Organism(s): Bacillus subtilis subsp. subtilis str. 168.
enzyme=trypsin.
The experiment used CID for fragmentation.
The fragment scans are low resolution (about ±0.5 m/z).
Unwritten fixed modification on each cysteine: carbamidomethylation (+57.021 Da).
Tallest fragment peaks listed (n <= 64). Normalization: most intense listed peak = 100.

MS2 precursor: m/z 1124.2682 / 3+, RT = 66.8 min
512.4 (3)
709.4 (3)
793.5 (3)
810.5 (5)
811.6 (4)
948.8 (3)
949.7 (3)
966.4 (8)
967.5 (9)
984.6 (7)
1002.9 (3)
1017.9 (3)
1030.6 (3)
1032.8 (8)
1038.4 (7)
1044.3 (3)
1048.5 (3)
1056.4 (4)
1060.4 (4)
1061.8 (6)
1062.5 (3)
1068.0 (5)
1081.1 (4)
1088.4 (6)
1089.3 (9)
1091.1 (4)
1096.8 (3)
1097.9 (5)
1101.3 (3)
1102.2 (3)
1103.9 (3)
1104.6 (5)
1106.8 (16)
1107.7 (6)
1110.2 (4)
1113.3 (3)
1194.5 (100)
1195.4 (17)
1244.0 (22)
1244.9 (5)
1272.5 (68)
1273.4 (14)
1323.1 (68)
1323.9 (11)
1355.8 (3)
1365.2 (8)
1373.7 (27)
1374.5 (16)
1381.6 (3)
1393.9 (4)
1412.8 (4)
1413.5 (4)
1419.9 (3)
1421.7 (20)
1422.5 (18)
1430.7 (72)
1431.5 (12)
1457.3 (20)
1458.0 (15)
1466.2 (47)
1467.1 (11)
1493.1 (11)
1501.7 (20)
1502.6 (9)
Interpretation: GIAQAANTTGVPVIFGIVTTENIEQ(deam)AIERAGTK
Est. probability: 0.40
Not ruled out: GIAQAANTTGVPVIFGIVTTEN(deam)IEQAIERAGTK (confidence 0.35)
Measured neutral mass: 3369.783 Da
Fragment assignments for the leading candidate: 512.4 b6, 709.4 b8-H2O, 966.4 b11-H2O or y18++, 967.5 b11-NH3, 984.6 b11, 1194.5 y22++, 1244.0 y23++, 1272.5 y24++, 1323.1 y25++, 1355.8 b27++, 1373.7 y26++, 1421.7 y27-NH3++ or y27-H2O++, 1430.7 y27++, 1457.3 y28-NH3++ or y28-H2O++, 1466.2 y28++, 1501.7 y29++